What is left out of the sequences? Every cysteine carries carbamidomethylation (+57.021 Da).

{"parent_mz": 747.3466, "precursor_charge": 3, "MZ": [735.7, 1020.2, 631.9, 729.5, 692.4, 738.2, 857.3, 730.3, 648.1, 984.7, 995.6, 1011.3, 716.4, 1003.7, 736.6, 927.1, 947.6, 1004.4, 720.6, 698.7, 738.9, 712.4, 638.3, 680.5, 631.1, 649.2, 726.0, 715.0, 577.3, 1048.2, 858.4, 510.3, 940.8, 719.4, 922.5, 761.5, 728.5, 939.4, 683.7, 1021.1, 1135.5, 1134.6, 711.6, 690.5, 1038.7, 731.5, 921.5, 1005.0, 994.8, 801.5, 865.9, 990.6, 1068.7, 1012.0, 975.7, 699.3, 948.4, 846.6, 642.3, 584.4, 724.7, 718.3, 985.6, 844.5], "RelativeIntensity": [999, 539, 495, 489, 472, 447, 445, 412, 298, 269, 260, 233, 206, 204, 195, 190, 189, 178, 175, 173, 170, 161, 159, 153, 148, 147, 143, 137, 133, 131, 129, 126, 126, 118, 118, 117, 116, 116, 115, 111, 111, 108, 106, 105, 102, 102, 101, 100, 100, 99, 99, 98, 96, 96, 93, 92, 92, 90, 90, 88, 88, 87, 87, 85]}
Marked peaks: 510.3 y4, 584.4 y10(2+), 638.3 y5, 680.5 b13(2+) or y18(3+), 692.4 y12(2+), 738.2 b14(2+), 857.3 b8, 858.4 b8 isotope, 865.9 b16(2+), 927.1 y16(2+), 947.6 b17(2+), 984.7 y17(2+), 1020.2 y18(2+)
Best match: NSADEKLVSEGDNDQQYLSK
Reliability: 99%
Modifications: none | Formula: C92H146N26O39 | Theoretical neutral mass: 2239.0240 Da | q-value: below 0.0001 | Measured neutral mass: 2239.018 Da

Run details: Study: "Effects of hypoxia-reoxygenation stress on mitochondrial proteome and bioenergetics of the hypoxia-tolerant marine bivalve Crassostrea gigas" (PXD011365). In terms of species, the sample is from Magallana gigas. Sample conditions: material: gill mitochondria; extract: phosphoprotein-enriched mitochondrial proteins. Enzyme used for proteolysis: trypsin. Fragment masses are of low resolution, good to about 0.5 m/z.